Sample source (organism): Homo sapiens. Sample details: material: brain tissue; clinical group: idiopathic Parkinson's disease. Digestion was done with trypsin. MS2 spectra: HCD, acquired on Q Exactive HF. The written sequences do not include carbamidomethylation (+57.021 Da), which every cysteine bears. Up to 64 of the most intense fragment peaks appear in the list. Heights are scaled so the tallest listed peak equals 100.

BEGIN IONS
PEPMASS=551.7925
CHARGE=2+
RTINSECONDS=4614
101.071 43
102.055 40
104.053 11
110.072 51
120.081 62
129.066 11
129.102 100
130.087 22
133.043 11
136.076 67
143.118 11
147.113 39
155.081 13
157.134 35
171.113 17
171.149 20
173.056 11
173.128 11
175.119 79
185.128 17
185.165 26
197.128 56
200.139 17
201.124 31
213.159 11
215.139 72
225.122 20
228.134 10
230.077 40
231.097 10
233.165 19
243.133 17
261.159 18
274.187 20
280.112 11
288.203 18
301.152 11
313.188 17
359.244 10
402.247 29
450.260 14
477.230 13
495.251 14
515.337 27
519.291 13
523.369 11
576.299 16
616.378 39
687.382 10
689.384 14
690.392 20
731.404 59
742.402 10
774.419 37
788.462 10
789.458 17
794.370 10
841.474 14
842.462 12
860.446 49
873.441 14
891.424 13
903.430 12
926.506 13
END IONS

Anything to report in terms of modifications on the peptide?
No, there is none to report.

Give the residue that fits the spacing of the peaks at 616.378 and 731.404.
Spacing 115.026 -> aspartate (D), residue mass 115.027.

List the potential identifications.
ELEDTLQVR
Match probability: 0.99

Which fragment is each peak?
175.119 y1
274.187 y2
402.247 y3
616.378 y5
731.404 y6
860.446 y7
243.133 b2
225.122 b2-H2O
102.055 a1
215.139 a2
101.071 immonium Q

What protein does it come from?
RB1-inducible coiled-coil protein 1 (RB1CC1, Q8TDY2), residues 990 to 998.